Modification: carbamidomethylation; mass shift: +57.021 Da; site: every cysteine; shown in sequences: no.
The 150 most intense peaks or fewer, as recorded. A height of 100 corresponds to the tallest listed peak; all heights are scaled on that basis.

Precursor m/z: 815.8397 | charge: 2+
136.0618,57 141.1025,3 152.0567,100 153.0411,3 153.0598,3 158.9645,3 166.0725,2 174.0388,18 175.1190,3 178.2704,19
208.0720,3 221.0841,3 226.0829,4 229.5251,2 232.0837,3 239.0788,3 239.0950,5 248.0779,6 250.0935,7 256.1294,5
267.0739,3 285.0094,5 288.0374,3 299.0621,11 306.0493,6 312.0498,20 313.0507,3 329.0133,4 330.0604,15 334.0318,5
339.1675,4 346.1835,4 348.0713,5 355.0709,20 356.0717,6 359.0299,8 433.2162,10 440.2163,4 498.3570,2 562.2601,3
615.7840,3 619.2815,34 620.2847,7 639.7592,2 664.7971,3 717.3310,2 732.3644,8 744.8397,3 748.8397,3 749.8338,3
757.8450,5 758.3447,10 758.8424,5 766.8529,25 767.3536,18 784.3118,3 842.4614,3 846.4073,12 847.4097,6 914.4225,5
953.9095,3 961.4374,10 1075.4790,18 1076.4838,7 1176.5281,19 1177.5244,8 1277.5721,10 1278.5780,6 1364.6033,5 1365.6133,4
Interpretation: S(ph)VSTTNDNIGESGNR
Assignment confidence: near certain, 98%
PTMs: phosphorylation on S1
Calculated monoisotopic mass: 1629.6632 Da
Error: +1.0 ppm
Cleavages seen: 12 of 14
Precursor neutral mass: 1629.665 Da
Marked peaks:
* 175.12 = y1
* 239.08 = a2
* 256.13 = b3-H3PO4
* 267.07 = b2
* 346.18 = y3
* 433.22 = y4
* 562.26 = y5
* 619.28 = y6
* 620.28 = y6 13C
* 732.36 = y7
* 766.85 = precursor-H3PO4²⁺
* 767.35 = precursor-H3PO4²⁺ 13C
* 846.41 = y8
* 847.41 = y8 13C
* 914.42 = b9-H3PO4
* 961.44 = y9
* 1075.48 = y10
* 1076.48 = y10 13C
* 1176.53 = y11
* 1177.52 = y11 13C
* 1277.57 = y12
* 1278.58 = y12 13C
* 1364.60 = y13
* 1365.61 = y13 13C

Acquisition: The study's record names Saccharomyces cerevisiae and Homo sapiens. Sample details: extract: phosphopeptides (Fe(III)-IMAC enrichment). Mass spectrometer used: Orbitrap Fusion Lumos.